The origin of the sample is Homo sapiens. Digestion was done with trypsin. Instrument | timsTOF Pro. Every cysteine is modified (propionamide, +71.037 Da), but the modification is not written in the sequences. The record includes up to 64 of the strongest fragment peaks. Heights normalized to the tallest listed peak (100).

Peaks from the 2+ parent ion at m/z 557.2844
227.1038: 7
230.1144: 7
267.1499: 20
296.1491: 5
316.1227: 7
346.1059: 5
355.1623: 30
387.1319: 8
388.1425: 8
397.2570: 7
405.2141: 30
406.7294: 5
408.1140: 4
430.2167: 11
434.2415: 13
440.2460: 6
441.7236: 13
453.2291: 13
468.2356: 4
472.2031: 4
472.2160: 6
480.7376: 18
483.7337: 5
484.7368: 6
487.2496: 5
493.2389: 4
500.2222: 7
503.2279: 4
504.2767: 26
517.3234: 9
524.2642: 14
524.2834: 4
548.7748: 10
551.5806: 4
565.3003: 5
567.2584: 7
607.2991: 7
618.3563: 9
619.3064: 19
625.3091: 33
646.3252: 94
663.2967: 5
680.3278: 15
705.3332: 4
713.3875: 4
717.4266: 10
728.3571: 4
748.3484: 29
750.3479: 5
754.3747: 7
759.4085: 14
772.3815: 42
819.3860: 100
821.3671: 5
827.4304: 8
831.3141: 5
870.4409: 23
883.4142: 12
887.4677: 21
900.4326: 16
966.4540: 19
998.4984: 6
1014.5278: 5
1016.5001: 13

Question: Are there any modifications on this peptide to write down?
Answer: The answer is no.

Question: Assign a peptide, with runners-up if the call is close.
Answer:
  PEQLPDCLK | 0.99

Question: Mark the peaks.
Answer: 434.2415 -> y3, 646.3252 -> y5, 759.4085 -> y6, 887.4677 -> y7, 227.1038 -> b2, 355.1623 -> b3, 565.3003 -> b5, 680.3278 -> b6, 870.4409 -> y7-NH3, 998.4984 -> y8-H2O, 663.2967 -> b6-NH3, 548.7748 -> parent-NH3++, 387.1319 -> int(PDC), 500.2222 -> int(LPDC)

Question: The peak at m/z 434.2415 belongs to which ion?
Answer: The signal at m/z 434.2415 corresponds to y3, namely the last 3 residues (CLK), charge 1+.

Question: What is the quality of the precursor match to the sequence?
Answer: Theoretical m/z 557.2841; mass error +0.6 ppm.

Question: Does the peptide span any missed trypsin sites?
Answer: No missed cleavages.

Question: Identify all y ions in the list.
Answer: y3, y5, y6 and y7.